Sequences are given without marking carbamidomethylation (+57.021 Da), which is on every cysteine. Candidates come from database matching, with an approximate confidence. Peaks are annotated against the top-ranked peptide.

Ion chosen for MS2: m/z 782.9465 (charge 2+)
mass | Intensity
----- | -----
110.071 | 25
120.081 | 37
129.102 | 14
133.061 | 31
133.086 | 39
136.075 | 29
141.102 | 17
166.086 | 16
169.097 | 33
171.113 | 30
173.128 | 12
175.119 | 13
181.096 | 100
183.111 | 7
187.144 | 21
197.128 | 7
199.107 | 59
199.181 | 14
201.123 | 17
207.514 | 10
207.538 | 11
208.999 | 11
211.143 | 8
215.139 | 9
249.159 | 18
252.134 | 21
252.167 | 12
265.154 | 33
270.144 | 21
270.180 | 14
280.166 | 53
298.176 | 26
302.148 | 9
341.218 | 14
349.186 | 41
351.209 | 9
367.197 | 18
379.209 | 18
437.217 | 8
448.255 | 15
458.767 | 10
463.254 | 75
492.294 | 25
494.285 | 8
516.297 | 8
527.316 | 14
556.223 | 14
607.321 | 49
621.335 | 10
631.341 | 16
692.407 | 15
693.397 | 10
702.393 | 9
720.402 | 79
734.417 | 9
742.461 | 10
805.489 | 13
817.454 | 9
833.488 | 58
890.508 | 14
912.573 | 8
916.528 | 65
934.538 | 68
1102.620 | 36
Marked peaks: 166.086 -> y1 +F, 265.154 -> y2 +V, 463.254 -> y4 +PT, 631.341 -> y6 +PA, 171.113 -> b2 +VA, 379.209 -> b4 +AH, 492.294 -> b5 +L, 607.321 -> b6 +D, 720.402 -> b7 +L, 833.488 -> b8 +L, 934.538 -> b9 +T, 516.297 -> b10 2+ +P, 1102.620 -> b11 +A, 702.393 -> b7-H2O, 916.528 -> b9-H2O, 458.767 -> b9-H2O 2+, 692.407 -> a7, 805.489 -> a8, 141.102 -> int(PA-CO), 169.097 -> int(PA), 173.128 -> int(TV-CO), 181.096 -> int(TP-H2O), 183.111 -> int(TV-H2O), 187.144 -> int(LT-CO), 197.128 -> int(LT-H2O), 199.107 -> int(TP), 201.123 -> int(TV), 215.139 -> int(LT), 252.134 -> int(TPA-H2O), 270.144 -> int(TPA), 280.166 -> int(PTV-H2O), 298.176 -> int(PTV), 367.197 -> int(TPAP), 437.217 -> int(AHLD), 110.071 -> H immonium, 120.081 -> F immonium
Candidate: VAAHLDLLTPAPTVF
Confidence in the match: probable
Elemental formula: C74H117N17O20 | Calculated mass: 1563.8661 Da | Intensity explained: 73% | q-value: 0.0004 | Observed mass: 1563.878 Da | Peptide ends: one end was not made by the enzyme

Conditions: Proteins were cut into peptides with trypsin. The mass spectrometer used was Q Exactive, with HCD as the fragmentation method.